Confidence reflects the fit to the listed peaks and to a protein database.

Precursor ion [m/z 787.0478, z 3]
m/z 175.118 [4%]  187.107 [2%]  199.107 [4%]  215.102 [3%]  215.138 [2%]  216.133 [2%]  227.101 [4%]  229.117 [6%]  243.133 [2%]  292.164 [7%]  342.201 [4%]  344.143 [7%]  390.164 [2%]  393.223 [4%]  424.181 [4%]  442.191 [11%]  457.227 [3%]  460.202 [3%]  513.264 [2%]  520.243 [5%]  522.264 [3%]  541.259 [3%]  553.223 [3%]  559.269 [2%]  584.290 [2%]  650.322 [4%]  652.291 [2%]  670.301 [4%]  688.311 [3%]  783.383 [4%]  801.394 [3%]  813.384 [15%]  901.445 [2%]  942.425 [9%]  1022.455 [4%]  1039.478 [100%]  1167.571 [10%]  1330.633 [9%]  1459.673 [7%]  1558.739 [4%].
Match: ESKDVEIVEYKPEYQEAFR
Match confidence: 99%
Other candidates: none
PTMs: none
Calculated mass: 2358.1380 Da
Mass error: -6.9 ppm
Intensity explained: 95%
Backbone bonds with an ion: 14 of 18
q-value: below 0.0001
Source protein: Transcriptional regulator, MarR family (Fjoh_4320, A5FBT9)
Protein positions: 190-208
Neutral mass: 2358.122 Da
Stretches of unproven order: E1-D4, A17-F18
Fragment ions: y1 (175.118); internal DV-CO (187.107); internal PE-CO (199.107); internal DV (215.102); internal EI-CO (215.138); internal SK (216.133); internal PE (227.101); internal VE (229.117); internal EI (243.133); internal YK (292.164); internal VEI (342.201); internal DVE (344.143); internal PEY (390.164); y3 (393.223); b4-H2O (442.191); internal DVEI (457.227); b4 (460.202); y8²⁺ (520.243); y4 (522.264); b5-H2O (541.259); b5 (559.269); y9²⁺ (584.290); y5 (650.322); b6-H2O (670.301); b6 (688.311); b7-H2O (783.383); b7 (801.394); y6 (813.384); y7 (942.425); y8-NH3 (1022.455); y8 (1039.478); y9 (1167.571); y10 (1330.633); y11 (1459.673); y12 (1558.739)

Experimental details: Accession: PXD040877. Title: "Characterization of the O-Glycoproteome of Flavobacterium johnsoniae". Source species: Flavobacterium johnsoniae UW101. Sample details: strain: UW101; material: soluble fraction; extract: SDS-PAGE gel bands, trypsin digest. Digestion was done with trypsin. For these measurements the instrument was Orbitrap Fusion Lumos.